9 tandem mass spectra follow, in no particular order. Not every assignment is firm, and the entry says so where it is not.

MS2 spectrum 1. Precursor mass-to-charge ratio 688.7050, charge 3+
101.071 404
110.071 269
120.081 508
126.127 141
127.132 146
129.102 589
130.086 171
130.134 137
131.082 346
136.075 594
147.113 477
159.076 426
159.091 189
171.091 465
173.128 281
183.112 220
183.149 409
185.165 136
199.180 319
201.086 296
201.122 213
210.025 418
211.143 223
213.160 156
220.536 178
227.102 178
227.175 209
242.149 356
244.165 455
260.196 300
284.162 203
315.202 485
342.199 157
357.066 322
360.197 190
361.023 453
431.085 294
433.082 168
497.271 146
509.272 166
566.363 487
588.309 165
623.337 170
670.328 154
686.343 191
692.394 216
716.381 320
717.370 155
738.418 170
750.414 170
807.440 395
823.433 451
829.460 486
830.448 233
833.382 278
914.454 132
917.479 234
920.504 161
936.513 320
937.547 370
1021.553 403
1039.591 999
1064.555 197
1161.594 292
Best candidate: SAAGC(cam)TIKLPEQAIAEYLK as its M+1 isotope [0.85]
Labelled peaks:
* 101.07 = immonium Q
* 129.10 = y(1)-H2O
* 130.09 = y(1)-NH3
* 131.08 = a(2)
* 136.08 = immonium Y
* 147.11 = y(1)
* 159.08 = b(2)
* 260.20 = y(2)
* 360.20 = y(6)-NH3++
* 623.34 = y(5)
* 917.48 = y(16)++
* 1064.56 = y(9)
* 1161.59 = y(10)

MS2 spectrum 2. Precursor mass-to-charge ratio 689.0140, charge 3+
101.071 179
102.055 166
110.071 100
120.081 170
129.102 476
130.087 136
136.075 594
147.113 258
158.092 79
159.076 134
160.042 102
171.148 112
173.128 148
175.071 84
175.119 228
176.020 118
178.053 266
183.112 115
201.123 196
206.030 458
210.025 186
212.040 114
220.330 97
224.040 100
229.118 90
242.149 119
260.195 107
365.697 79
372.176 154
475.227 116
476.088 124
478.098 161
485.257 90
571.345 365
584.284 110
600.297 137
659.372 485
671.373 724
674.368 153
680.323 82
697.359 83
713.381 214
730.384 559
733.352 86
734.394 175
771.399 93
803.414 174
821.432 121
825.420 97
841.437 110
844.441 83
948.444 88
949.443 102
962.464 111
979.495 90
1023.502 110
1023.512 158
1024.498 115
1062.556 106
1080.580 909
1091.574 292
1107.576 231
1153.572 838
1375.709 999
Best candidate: DGVKEALQEAGYEDGKNLK as its M+1 isotope [0.90]
Labelled peaks:
* 101.07 = immonium Q
* 102.06 = immonium E
* 129.10 = y(1)-H2O
* 130.09 = y(1)-NH3
* 136.08 = immonium Y
* 147.11 = y(1)
* 260.20 = y(2)
* 475.23 = y(8)-NH3++
* 600.30 = b(6)
* 713.38 = b(7)
* 803.41 = y(7)
* 841.44 = b(8)
* 1023.51 = y(9)
* 1024.50 = b(10)-NH3

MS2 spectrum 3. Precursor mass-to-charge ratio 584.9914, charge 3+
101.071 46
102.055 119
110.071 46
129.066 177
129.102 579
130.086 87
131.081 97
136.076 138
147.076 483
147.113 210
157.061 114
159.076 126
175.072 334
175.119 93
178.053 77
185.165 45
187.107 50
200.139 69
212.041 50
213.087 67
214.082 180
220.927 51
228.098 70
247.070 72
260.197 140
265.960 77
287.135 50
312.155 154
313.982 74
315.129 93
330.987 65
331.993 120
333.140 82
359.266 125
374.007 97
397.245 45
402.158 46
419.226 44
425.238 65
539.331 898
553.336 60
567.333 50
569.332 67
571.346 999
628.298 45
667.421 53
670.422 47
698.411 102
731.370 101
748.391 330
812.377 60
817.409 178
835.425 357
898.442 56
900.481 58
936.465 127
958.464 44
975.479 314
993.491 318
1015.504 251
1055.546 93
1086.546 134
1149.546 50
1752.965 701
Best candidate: RVEVTISN(deam)DAKPVAPR [0.80]
Labelled peaks:
* 102.06 = immonium E
* 175.12 = y(1)
* 539.33 = y(5)
* 567.33 = b(5)-H2O
* 667.42 = y(6)
* 670.42 = a(6)
* 698.41 = b(6)
* 900.48 = b(8)
* 1015.50 = b(9)
* 1055.55 = y(10)
* 1086.55 = b(10)
* 1752.97 = precursor

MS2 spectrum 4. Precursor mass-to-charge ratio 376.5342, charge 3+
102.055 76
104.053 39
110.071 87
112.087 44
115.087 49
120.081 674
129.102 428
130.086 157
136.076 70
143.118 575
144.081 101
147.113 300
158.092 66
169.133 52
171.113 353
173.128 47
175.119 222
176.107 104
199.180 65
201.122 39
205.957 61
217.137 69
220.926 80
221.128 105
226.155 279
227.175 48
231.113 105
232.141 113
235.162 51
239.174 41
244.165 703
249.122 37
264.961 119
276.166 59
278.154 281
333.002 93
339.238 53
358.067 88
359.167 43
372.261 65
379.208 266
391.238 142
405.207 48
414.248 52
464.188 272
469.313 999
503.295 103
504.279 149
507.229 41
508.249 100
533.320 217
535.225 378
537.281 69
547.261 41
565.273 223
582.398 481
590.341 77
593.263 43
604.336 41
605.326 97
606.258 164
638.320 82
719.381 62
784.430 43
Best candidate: RKEFGEFGR as its M+2 isotope [0.95]
Labelled peaks:
* 102.06 = immonium E
* 112.09 = immonium R-NH3
* 120.08 = immonium F
* 158.09 = y(1)-NH3
* 175.12 = y(1)
* 232.14 = y(2)
* 379.21 = y(3)
* 414.25 = b(3)
* 508.25 = y(4)
* 547.26 = y(5)-H2O
* 565.27 = y(5)

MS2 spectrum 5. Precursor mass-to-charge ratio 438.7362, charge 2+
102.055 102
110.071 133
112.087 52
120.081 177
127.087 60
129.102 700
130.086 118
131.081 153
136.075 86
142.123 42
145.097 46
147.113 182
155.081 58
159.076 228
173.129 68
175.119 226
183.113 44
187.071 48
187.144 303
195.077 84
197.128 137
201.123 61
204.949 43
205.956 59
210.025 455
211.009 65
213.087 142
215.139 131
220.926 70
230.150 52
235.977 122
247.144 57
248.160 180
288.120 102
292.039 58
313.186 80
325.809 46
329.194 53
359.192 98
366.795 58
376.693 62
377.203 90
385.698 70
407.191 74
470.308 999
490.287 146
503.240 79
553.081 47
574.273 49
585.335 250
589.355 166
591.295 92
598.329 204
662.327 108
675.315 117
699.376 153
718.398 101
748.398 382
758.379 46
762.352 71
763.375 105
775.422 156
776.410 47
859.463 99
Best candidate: TGEVIETK [0.99]
Labelled peaks:
* 102.06 = immonium E
* 129.10 = y(1)-H2O
* 130.09 = y(1)-NH3
* 131.08 = a(2)
* 147.11 = y(1)
* 159.08 = b(2)
* 230.15 = y(2)-H2O
* 248.16 = y(2)
* 288.12 = b(3)
* 359.19 = y(3)-H2O
* 377.20 = y(3)
* 490.29 = y(4)
* 589.36 = y(5)
* 718.40 = y(6)
* 775.42 = y(7)

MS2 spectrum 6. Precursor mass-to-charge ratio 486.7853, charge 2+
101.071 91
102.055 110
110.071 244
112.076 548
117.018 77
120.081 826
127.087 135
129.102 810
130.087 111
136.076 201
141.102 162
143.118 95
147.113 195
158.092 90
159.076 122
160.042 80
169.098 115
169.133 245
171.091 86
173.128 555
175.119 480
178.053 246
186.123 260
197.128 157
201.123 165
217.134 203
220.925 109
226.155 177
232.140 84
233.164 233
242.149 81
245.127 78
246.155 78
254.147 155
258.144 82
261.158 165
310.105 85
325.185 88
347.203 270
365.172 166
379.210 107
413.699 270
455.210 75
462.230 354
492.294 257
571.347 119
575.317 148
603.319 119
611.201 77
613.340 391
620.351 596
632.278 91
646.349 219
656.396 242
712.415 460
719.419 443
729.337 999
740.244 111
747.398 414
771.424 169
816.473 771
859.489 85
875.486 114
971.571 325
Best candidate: (fo)-KPVQLFGR [0.80] / K(fo)PVQLFGR [0.10]
Labelled peaks for the leading candidate:
* 101.07 = immonium Q
* 120.08 = immonium F
* 129.10 = a(1)
* 158.09 = y(1)-NH3
* 175.12 = y(1)
* 226.16 = a(2)
* 232.14 = y(2)
* 254.15 = b(2)
* 325.19 = internal-PVQ
* 379.21 = y(3)
* 492.29 = y(4)
* 603.32 = y(5)-NH3
* 620.35 = y(5)
* 719.42 = y(6)
* 816.47 = y(7)

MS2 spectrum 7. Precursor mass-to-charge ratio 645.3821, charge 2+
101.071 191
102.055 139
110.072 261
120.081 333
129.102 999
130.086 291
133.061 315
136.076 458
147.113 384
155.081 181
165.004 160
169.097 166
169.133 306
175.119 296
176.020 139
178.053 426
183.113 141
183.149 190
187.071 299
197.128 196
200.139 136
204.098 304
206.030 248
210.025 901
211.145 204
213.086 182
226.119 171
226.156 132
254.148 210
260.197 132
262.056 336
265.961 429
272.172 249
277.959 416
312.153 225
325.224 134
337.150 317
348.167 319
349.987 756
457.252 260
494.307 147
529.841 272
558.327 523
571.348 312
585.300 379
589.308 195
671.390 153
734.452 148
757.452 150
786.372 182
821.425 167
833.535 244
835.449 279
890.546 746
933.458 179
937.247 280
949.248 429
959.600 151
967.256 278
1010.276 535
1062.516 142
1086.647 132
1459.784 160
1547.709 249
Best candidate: LPVKPGAAVGPVAN [0.80]
Labelled peaks:
* 133.06 = y(1)
* 183.15 = a(2)
* 187.07 = y(2)-NH3
* 204.10 = y(2)
* 211.15 = b(2)
* 494.31 = b(11)++
* 734.45 = b(8)
* 833.54 = b(9)
* 890.55 = b(10)
* 1086.65 = b(12)

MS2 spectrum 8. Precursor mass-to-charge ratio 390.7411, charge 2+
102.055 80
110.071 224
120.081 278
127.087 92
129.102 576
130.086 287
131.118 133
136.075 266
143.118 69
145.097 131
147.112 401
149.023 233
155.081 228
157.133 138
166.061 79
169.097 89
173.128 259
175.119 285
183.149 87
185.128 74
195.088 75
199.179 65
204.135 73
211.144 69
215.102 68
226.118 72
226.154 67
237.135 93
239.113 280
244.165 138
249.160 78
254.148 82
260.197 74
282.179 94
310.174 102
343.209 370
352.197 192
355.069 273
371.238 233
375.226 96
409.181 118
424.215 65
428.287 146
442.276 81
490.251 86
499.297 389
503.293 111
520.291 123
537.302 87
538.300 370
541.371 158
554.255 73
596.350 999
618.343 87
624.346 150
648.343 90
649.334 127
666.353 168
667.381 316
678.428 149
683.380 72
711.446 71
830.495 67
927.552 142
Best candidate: THLPALK as its M+1 isotope [0.90]
Labelled peaks:
* 110.07 = immonium H
* 129.10 = y(1)-H2O
* 130.09 = y(1)-NH3
* 147.11 = y(1)
* 239.11 = b(2)
* 260.20 = y(2)
* 352.20 = b(3)
* 428.29 = y(4)
* 520.29 = b(5)
* 541.37 = y(5)
* 678.43 = y(6)

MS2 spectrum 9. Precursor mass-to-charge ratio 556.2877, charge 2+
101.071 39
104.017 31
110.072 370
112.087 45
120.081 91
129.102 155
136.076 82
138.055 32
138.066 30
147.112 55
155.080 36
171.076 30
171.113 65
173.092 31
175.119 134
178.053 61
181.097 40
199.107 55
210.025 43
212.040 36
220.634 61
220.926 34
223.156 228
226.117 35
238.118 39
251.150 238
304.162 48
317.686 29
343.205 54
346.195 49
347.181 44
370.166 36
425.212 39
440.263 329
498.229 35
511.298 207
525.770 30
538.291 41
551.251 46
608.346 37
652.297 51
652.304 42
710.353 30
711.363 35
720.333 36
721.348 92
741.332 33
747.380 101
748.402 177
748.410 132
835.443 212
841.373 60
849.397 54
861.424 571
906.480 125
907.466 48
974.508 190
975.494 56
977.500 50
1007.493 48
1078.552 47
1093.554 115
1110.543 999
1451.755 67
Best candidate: HLNSIC(pam)PTR [0.65]
Labelled peaks:
* 110.07 = immonium H
* 112.09 = immonium R-NH3
* 175.12 = y(1)
* 223.16 = a(2)
* 251.15 = b(2)
* 347.18 = b(3)-H2O
* 721.35 = b(6)-H2O
* 747.38 = y(6)
* 861.42 = y(7)
* 974.51 = y(8)

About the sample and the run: Proteolysis: trypsin. Fragments with a clear isotope pattern were recalculated as singly charged ions.